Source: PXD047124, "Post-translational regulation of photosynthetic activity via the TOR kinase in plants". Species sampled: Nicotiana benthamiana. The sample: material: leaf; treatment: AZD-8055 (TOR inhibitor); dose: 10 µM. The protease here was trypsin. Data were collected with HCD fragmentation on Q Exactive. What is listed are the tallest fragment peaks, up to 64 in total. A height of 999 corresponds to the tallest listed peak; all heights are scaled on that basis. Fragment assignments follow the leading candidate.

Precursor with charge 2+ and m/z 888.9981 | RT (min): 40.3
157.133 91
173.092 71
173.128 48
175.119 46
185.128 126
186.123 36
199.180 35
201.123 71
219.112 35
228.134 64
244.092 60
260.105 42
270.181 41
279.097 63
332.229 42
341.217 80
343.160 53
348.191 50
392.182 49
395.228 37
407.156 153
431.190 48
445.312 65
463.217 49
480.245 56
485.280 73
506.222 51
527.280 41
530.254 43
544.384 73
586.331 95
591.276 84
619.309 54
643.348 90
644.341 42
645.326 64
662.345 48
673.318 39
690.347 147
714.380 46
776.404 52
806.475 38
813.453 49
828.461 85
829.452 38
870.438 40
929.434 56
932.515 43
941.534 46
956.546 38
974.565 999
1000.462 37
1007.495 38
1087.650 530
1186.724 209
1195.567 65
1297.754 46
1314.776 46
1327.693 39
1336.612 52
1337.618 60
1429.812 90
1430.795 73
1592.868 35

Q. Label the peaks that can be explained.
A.
mz,ion
157.133,a2
185.128,b2
186.123,internal-GK
219.112,internal-AF
228.134,internal-QV
244.092,internal-DQ
270.181,internal-VLG
279.097,internal-YD
332.229,y3
341.217,internal-QVL
343.160,internal-DQV
348.191,b3
392.182,internal-LYD
407.156,internal-YDQ
431.190,internal-PAFD
445.312,y4
463.217,b4
506.222,internal-YDQV
544.384,y5
591.276,b5
643.348,internal-PAFDVL
673.318,b6-NH3
690.347,b6
806.475,y7
956.546,y9-H2O
974.565,y9
1087.650,y10
1186.724,y11
1297.754,y12-NH3
1314.776,y12
1429.812,y13
1592.868,y14

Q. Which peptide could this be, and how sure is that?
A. ALYDQVLPAFDVLGKK (confidence 0.99)

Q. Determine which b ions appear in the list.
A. b2, b3, b4, b5 and b6.

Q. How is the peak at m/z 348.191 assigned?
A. Ion: b3. m/z: 348.191. Corresponds to the first 3 residues (ALY), charge 1+.

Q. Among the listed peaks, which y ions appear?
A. y3, y4, y5, y7, y9, y10, y11, y12, y13 and y14.